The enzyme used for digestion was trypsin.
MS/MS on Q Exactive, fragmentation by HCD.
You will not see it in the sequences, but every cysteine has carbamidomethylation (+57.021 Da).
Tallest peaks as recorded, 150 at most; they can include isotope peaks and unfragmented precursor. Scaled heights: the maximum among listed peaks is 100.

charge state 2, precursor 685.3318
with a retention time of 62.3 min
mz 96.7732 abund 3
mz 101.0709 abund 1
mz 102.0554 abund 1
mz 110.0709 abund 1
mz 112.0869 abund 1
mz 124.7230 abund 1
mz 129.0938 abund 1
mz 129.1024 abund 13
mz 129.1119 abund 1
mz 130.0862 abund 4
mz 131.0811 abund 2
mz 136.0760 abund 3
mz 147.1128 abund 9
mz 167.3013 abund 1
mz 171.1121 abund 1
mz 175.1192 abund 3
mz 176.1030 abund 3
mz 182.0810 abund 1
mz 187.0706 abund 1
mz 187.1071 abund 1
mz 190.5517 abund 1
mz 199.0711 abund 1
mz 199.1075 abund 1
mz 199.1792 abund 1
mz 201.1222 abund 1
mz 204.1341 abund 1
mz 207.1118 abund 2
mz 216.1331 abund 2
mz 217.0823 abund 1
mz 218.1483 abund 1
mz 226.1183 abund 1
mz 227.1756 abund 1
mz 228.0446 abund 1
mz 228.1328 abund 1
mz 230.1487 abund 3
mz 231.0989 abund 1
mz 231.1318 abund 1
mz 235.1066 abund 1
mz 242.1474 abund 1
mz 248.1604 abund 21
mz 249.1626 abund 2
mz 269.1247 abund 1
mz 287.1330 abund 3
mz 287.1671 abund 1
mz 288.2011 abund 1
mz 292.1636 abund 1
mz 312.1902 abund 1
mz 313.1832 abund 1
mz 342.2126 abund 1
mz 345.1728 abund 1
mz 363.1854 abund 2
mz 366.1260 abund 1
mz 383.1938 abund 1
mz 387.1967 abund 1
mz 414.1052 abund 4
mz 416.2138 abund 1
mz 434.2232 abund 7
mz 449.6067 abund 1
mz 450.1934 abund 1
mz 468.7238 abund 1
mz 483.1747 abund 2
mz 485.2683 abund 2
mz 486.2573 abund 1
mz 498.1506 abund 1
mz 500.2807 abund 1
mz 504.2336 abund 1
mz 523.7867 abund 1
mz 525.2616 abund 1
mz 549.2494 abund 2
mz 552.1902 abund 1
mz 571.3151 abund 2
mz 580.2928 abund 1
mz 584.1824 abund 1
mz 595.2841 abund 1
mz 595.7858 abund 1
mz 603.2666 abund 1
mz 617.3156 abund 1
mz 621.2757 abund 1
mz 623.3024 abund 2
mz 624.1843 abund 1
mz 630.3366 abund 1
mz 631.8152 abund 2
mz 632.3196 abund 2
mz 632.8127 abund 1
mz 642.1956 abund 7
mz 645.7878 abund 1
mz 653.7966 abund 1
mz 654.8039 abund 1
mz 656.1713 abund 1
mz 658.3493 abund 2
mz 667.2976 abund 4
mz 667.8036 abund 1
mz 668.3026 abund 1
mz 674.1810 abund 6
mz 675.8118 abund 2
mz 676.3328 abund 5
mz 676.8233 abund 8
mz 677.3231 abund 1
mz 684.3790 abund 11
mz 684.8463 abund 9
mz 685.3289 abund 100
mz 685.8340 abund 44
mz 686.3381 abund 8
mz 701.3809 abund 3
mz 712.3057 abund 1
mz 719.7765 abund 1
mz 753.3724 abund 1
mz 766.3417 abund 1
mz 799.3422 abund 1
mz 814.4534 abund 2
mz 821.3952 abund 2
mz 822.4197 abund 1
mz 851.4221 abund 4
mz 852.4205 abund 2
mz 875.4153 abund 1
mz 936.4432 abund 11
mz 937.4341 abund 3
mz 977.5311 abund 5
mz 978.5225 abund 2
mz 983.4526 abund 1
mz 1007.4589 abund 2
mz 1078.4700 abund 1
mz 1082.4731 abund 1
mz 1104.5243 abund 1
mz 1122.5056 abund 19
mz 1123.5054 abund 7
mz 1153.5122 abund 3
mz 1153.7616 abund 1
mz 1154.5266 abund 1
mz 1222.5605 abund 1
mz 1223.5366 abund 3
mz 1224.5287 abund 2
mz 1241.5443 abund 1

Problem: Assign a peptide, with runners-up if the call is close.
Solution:
  RTEIASYDADTK (prob. 99%)

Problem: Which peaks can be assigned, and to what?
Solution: 102.0554 [imm(E)] | 112.0869 [imm(R-NH3)] | 129.1024 [y1-H2O+] | 129.1119 [a1+] | 130.0862 [y1-NH3+] | 136.0760 [imm(Y)] | 147.1128 [y1+] | 187.0706 [int DA] | 199.0711 [int DT-H2O] | 217.0823 [int DT] | 230.1487 [y2-H2O+] | 231.0989 [int TE] | 231.1318 [y2-NH3+] | 248.1604 [y2+] | 249.1626 [y2+ isotope] | 345.1728 [y3-H2O+] | 363.1854 [y3+] | 366.1260 [int SYD] | 387.1967 [b3+] | 416.2138 [y4-H2O+] | 434.2232 [y4+] | 468.7238 [b8++] | 500.2807 [b4+] | 504.2336 [b9++] | 549.2494 [y5+] | 571.3151 [b5+] | 603.2666 [b11-H2O++] | 658.3493 [b6+] | 676.3328 [parent-H2O++] | 676.8233 [parent-NH3++] | 677.3231 [parent-NH3++ isotope] | 685.3289 [parent++] | 685.8340 [parent++ isotope] | 686.3381 [parent++ 2nd isotope] | 712.3057 [y6+] | 799.3422 [y7+] | 936.4432 [b8+] | 983.4526 [y9+] | 1007.4589 [b9+] | 1122.5056 [b10+] | 1123.5054 [b10+ isotope] | 1223.5366 [b11+]

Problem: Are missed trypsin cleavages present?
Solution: Missed sites: 1, after R1.

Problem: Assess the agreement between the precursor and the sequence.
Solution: Theoretical m/z 685.3333; mass error -2.2 ppm.

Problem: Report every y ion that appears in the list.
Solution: y1, y2, y3, y4, y5, y6, y7 and y9.